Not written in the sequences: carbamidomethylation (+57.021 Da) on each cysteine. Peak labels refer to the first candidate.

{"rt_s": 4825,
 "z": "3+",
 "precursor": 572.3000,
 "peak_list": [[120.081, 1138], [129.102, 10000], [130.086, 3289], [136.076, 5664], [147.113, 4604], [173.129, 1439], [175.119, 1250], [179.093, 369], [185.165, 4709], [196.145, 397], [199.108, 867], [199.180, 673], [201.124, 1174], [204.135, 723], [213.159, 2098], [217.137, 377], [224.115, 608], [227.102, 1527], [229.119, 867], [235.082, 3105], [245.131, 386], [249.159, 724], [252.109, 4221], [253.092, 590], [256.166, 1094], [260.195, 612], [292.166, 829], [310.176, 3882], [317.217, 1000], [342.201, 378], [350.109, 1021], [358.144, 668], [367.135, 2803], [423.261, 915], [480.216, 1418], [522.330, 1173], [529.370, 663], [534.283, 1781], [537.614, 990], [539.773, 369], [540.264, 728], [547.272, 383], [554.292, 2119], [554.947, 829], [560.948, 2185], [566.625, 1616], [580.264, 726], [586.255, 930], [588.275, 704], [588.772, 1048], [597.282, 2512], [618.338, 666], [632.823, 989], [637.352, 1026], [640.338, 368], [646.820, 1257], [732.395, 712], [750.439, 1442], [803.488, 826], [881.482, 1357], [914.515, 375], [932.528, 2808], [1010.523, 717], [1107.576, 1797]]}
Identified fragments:
y1	147.11
y2	310.18
y3	423.26
y4	522.33
y5	637.35
y6	750.44
y7	881.48
y8	1010.52
y9	1107.58
y9++	554.29
y10++	618.34
y12++	732.40
y13+++	534.28
b2	252.11
b3	367.14
b4	480.22
b9++	539.77
b10++	597.28
b11++	646.82
y1-H2O	129.10
y1-NH3	130.09
y2-H2O	292.17
b2-NH3	235.08
b3-NH3	350.11
b10-H2O++	588.28
b10-NH3++	588.77
a2	224.12
precursor-NH3+++	566.63
internal-VL-CO	185.17
internal-PE-CO	199.11
internal-DI-CO	201.12
internal-VL	213.16
internal-ML-CO	217.14
internal-PE	227.10
internal-DI	229.12
internal-ML	245.13
internal-HD	253.09
internal-PEM	358.14
internal-PEMLD	586.26
imm. Y	136.08
Peptide call: NHDIKPEMLDVLYK (confidence 99%)
PTMs: none; Precursor mass error: +1.3 ppm; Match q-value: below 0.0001

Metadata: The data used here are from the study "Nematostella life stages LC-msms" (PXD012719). The specimen is from Nematostella vectensis. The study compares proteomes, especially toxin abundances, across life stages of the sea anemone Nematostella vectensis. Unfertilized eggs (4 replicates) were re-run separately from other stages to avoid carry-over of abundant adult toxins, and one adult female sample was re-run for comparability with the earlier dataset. Protease for the digest: trypsin. Instrument used: Q Exactive. Fragmentation used: HCD.